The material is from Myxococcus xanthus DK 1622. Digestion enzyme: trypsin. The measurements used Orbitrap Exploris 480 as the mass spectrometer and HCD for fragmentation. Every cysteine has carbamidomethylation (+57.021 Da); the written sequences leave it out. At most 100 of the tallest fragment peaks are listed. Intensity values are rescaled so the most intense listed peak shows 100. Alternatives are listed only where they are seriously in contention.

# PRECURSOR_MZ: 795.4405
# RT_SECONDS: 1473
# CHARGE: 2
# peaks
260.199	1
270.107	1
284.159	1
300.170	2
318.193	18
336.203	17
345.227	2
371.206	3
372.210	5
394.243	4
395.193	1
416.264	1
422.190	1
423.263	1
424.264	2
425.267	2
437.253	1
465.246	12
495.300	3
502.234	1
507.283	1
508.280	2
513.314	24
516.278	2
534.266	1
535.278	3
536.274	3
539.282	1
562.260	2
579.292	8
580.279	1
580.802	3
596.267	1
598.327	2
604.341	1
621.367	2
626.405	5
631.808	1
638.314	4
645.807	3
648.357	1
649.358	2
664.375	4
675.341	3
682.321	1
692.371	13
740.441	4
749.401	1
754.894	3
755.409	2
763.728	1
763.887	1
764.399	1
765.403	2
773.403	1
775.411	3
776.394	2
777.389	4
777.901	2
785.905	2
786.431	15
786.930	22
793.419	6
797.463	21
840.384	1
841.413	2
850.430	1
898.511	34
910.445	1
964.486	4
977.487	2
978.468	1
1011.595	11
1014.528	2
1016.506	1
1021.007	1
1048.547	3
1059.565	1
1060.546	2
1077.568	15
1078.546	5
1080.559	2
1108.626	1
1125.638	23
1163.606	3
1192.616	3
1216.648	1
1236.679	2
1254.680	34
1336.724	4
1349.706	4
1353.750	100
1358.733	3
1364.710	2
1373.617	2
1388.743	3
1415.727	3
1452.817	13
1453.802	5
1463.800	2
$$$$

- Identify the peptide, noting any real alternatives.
  HVVENLTGNLPALGR
Match confidence: confident
Not ruled out: none

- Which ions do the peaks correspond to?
  318.193 → b3-H2O
336.203 → b3
345.227 → y3
416.264 → y4
437.253 → a4
465.246 → b4
513.314 → y5
539.282 → b10++
562.260 → b5-NH3
579.292 → b5
664.375 → a6
675.341 → b6-NH3
692.371 → b6
740.441 → y7
775.411 → b7-H2O
776.394 → b7-NH3
786.431 → precursor-H2O++
786.930 → precursor-NH3++
793.419 → b7
797.463 → y8
898.511 → y9
964.486 → b9
1011.595 → y10
1059.565 → b10-H2O
1060.546 → b10-NH3
1077.568 → b10
1125.638 → y11
1236.679 → y12-H2O
1254.680 → y12
1336.724 → y13-NH3
1353.750 → y13
1358.733 → b13
1452.817 → y14

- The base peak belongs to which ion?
  m/z 1353.750 corresponds to y13, i.e. the last 13 residues (VENLTGNLPALGR), charge 1+.

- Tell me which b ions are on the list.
  b3, b4, b5, b6, b7, b9, b10 and b13.